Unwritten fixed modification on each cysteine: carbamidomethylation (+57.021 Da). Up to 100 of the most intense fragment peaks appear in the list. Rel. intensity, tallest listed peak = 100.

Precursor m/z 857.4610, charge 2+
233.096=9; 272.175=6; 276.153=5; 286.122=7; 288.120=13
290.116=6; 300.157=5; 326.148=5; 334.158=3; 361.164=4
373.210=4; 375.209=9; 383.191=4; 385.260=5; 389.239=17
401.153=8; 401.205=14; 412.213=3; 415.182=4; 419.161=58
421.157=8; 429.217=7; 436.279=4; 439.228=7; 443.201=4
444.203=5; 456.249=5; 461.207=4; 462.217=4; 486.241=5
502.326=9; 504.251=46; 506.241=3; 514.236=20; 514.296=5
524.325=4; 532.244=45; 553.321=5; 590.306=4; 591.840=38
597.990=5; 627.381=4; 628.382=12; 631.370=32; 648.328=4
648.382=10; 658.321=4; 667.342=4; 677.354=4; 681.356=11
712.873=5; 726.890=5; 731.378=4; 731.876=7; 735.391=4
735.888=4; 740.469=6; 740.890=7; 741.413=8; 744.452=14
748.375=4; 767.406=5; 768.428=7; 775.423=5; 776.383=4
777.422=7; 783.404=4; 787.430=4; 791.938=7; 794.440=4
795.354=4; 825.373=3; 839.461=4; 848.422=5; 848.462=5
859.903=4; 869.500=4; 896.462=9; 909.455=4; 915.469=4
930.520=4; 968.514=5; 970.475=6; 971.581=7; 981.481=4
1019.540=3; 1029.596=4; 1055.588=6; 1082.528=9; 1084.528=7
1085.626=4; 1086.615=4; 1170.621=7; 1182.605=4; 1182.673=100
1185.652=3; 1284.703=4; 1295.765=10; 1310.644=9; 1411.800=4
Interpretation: MTADLPNNLIELLEK
Probability correct: 99%
Modifications: none | Molecular formula: C75H128N18O25S | Mass error: +3.3 ppm | Explained intensity: 59% | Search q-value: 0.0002 | Peptide ends: one end was not made by the enzyme | Order not shown by the fragments: A3-D4, N8-L9, E14-K15
Fragment assignments: 1182.673 y10 | 419.161 b4 | 504.251 a5 | 532.244 b5 | 591.840 y10^2 | 631.370 y5 | 514.236 b5-H2O | 389.239 y3 | 401.205 int. TADL | 744.452 y6 | 288.120 int. TAD | 681.356 int. PNNLIE | 648.382 y11^2 | 1295.765 y11 | 233.096 b2 | 502.326 y4 | 401.153 b4-H2O | 741.413 y13^2 | 439.228 int. LPNN | 791.938 y14^2 | 971.581 y8 | 286.122 b3-H2O | 970.475 b9 | 300.157 int. ADL | 326.148 int. PNN | 848.462 prec-H2O^2 | 276.153 y2 | 1085.626 y9

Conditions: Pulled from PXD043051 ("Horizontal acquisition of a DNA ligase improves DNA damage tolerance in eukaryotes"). The sample is from Adineta vaga. Experimental condition: material: whole animal soluble protein extract. The protein sample was treated with trypsin for digestion. The peptides were measured on timsTOF Pro.